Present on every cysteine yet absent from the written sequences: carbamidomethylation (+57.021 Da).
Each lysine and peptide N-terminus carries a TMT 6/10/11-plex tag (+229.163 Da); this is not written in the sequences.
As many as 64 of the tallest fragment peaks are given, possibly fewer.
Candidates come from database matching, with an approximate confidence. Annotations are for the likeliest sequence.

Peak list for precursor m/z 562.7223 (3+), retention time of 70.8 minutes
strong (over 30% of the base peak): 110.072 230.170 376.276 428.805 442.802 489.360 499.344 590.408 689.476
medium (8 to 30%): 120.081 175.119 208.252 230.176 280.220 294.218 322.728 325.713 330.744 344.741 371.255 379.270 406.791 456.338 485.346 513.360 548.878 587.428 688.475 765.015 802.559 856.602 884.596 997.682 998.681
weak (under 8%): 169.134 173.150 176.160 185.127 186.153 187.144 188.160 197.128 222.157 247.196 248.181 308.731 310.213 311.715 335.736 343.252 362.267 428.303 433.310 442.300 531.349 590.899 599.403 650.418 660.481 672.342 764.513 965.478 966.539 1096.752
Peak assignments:
169.134  PV-CO internal
197.128  PV internal
230.170  whole tag
294.218  b1++
310.213  PVI internal
335.736  b2-H2O++
344.741  b2++
376.276  y1
442.802  b4++
489.360  y2
499.344  b5++
548.878  b6++
587.428  b1
590.408  y3
599.403  b7++
660.481  a2
688.475  b2
689.476  y4
802.559  y5
856.602  a4
884.596  b4
997.682  b5
998.681  y7
1096.752  b6
Shortlist:
  KTPVIVTLK, probability 0.99
Elemental formula: C71[13C]12H147N14[15N]3O18
Calculated monoisotopic mass: 1685.1424 Da
Error: +1.6 ppm
Bond coverage: 7 of 8
Taxon: Homo sapiens
Residues whose order the peaks leave open: P3-V4

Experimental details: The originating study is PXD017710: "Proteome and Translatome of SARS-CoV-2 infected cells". Sample species: Homo sapiens. Sample details: run type: fraction series; material: cells; fraction: 8. Proteins were cut into peptides with trypsin. Peptides were fragmented with HCD and the spectra were recorded on Q Exactive HF.